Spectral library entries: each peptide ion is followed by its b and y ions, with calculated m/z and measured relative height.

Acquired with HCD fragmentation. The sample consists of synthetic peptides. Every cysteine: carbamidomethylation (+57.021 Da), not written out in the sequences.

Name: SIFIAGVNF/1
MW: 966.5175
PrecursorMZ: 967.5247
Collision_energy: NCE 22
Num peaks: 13
201.123 2 b2
280.129 11 y2
348.192 26 b3
379.198 3 y3
436.219 6 y4
461.276 33 b4
507.256 41 y5
532.313 44 b5
589.334 51 b6
620.340 21 y6
688.403 100 b7
767.409 24 y7
802.446 24 b8

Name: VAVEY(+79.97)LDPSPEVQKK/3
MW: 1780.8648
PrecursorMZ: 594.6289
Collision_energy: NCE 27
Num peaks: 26
147.113 4 y1
171.113 39 b2
270.181 6 b3
275.208 3 y2
364.719 36 y6++
399.224 5 b4
403.266 4 y3
408.235 2 y7++
456.761 76 y8++
502.335 6 y4
514.275 2 y9++
570.817 3 y10++
642.253 10 b5
692.331 15 y11++
728.430 60 y6
755.338 6 b6
756.853 40 y12++
806.387 100 y13++
815.462 9 y7
841.905 57 y14++
870.365 39 b7
912.515 49 y8
1027.542 8 y9
1054.449 3 b9
1140.626 3 y10
1383.656 1 y11

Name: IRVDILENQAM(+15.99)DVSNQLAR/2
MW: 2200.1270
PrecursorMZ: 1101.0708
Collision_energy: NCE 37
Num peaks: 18
175.119 46 y1
246.156 10 y2
270.192 15 b2
359.240 8 y3
369.261 4 b3
484.288 91 b4
487.299 7 y4
541.304 6 b9++
597.372 12 b5
601.342 13 y5
688.374 15 y6
710.456 12 b6
787.442 100 y7
839.499 30 b7
902.469 13 y8
953.541 13 b8
1081.600 9 b9
1152.637 9 b10

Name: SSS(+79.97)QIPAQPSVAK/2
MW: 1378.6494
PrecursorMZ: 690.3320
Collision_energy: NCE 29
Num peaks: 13
147.113 2 y1
218.150 3 y2
342.070 1 b3
399.229 4 y8++
470.128 13 b4
501.303 20 y5
583.212 8 b5
629.362 1 y6
700.399 2 y7
797.452 100 y8
879.361 2 b8
910.536 11 y9
1038.594 3 y10

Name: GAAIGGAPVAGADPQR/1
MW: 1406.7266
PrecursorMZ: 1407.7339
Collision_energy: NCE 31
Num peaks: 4
175.119 5 y1
400.230 100 y3
910.474 1 y9
1008.511 1 b13

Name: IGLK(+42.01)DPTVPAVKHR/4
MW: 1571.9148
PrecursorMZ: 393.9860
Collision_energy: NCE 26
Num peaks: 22
156.593 1 y2++
171.113 14 b2
175.119 13 y1
204.131 1 y5+++
236.482 2 y6+++
270.174 2 y4++
284.197 7 b3
285.168 4 b5++
305.693 5 y5++
312.178 13 y2
335.538 22 y9+++
354.219 100 y6++
403.753 22 y7++
440.273 13 y3
454.302 14 b4
502.804 18 y9++
539.341 12 y4
569.329 21 b5
610.378 13 y5
707.431 56 y6
767.430 4 b7
806.500 5 y7

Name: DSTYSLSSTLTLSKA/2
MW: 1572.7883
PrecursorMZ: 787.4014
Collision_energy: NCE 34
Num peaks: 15
203.066 22 b2
218.150 57 y2
304.114 24 b3
305.182 81 y3
418.266 44 y4
467.177 7 b4
519.314 65 y5
554.209 11 b5
632.398 20 y6
733.445 20 y7
820.477 39 y8
907.509 100 y9
1020.594 39 y10
1107.626 78 y11
1270.689 20 y12

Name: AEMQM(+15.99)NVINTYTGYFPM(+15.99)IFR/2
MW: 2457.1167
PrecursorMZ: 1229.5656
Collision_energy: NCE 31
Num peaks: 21
175.119 13 y1
201.087 12 b2
322.187 20 y2
332.127 9 b3
435.271 4 y3
460.186 10 b4
582.307 3 y4
607.221 17 b5
679.360 100 y5
721.264 19 b6
820.333 56 b7
826.428 51 y6
869.437 4 y14++
933.417 18 b8
989.491 9 y7
1046.513 36 y8
1147.560 39 y9
1310.624 27 y10
1411.672 17 y11
1525.714 37 y12
1638.798 21 y13

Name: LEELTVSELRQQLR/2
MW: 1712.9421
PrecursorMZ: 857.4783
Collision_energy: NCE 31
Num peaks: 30
175.119 55 y1
243.134 43 b2
288.203 8 y2
372.177 52 b3
416.262 7 y3
471.778 2 y7++
485.261 10 b4
515.294 7 y8++
544.320 19 y4
564.828 4 y9++
586.308 10 b5
615.352 9 y10++
671.894 66 y11++
685.377 5 b6
700.421 3 y5
713.880 2 b12++
736.415 100 y12++
770.422 2 b13++
772.409 1 b7
800.936 7 y13++
813.505 18 y6
901.451 1 b8
942.548 1 y7
1029.580 8 y8
1128.648 3 y9
1170.636 12 b10
1229.696 6 y10
1298.695 4 b11
1426.754 7 b12
1539.838 21 b13

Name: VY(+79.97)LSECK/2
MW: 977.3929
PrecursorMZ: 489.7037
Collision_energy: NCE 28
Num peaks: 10
147.113 14 y1
307.143 46 y2
343.105 100 b2
436.186 10 y3
456.189 19 b3
523.218 45 y4
543.221 6 b4
636.302 90 y5
672.264 4 b5
879.332 84 y6

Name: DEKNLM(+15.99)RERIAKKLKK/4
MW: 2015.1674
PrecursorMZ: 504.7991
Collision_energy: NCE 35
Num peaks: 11
147.113 82 y1
245.077 29 b2
275.208 12 y2
510.661 12 y12+++
548.675 53 y13+++
581.330 18 b14+++
591.373 100 y14+++
624.028 82 b15+++
634.387 18 y15+++
814.949 6 b13++
871.491 12 b14++

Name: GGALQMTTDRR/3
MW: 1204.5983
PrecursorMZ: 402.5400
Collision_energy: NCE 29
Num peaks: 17
115.050 17 b2
166.114 23 y2++
175.119 35 y1
186.087 27 b3
223.627 1 y3++
274.151 4 y4++
299.171 2 b4
324.675 14 y5++
331.220 39 y2
390.195 57 y6++
454.224 100 y7++
510.766 94 y8++
546.285 44 y9++
547.295 17 y4
574.796 7 y10++
648.342 4 y5
779.383 2 y6

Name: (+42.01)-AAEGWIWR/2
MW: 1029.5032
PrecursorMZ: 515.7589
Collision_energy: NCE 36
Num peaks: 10
175.119 36 y1
185.092 34 b2
314.135 14 b3
361.198 38 y2
371.156 13 b4
474.282 33 y3
660.362 21 y4
717.383 100 y5
846.426 26 y6
917.463 12 y7